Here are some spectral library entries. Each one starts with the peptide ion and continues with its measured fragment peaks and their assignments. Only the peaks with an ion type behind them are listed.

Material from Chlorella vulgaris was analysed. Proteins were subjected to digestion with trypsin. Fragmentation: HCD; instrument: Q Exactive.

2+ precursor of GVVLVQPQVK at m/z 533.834
101.071=0.519 "imm(Q)"
129.102=1.000 "a2"
130.086=0.366 "y1-17"
147.113=0.374 "y1"
157.097=0.325 "b2"
256.165=0.418 "b3"
325.188=0.188 "VQP internal"
471.292=0.623 "y4"
698.419=0.290 "y6"
811.501=0.211 "y7"
Probability correct: 0.99

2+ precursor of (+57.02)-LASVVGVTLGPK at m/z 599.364
129.102=0.427 "y1-18"
130.086=0.141 "y1-17"
143.118=1.000 "a1"
147.113=0.190 "y1"
171.113=0.121 "b1"
214.155=0.433 "a2"
226.155=0.106 "y2-18"
242.150=0.323 "b2"
256.165=0.265 "VVG internal"
301.187=0.114 "y3"
311.170=0.122 "b3-18"
414.275=0.100 "y4"
584.343=0.115 "b6"
671.412=0.134 "y7"
770.478=0.132 "y8"
956.583=0.246 "y10"
Probability correct: 0.90

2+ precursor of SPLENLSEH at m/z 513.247
102.055=0.391 "imm(E)"
110.071=0.731 "imm(H)"
156.077=1.000 "y1"
157.097=0.837 "a2"
185.092=0.565 "b2"
372.150=0.349 "y3"
469.733=0.354 "y8(2+)"
599.273=0.292 "y5"
728.317=0.358 "y6"
841.404=0.351 "y7"
Probability correct: 0.99

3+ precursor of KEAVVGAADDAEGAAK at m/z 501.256
101.071=0.250 "GA-28 internal"
102.055=0.249 "imm(E)"
129.066=0.211 "GA internal"
129.102=1.000 "y1-18"
130.086=0.293 "y1-17"
147.113=0.471 "y1"
159.076=0.678 "AD-28 internal"
187.071=0.291 "AD internal"
218.150=0.285 "y2"
258.110=0.184 "AAD internal"
258.145=0.252 "b2"
346.208=0.337 "y4"
428.251=0.253 "b4"
475.252=0.290 "y5"
546.288=0.458 "y6"
584.339=0.447 "b6"
655.377=0.439 "b7"
661.312=0.395 "y7"
776.338=0.484 "y8"
847.379=0.213 "y9"
Probability correct: 0.99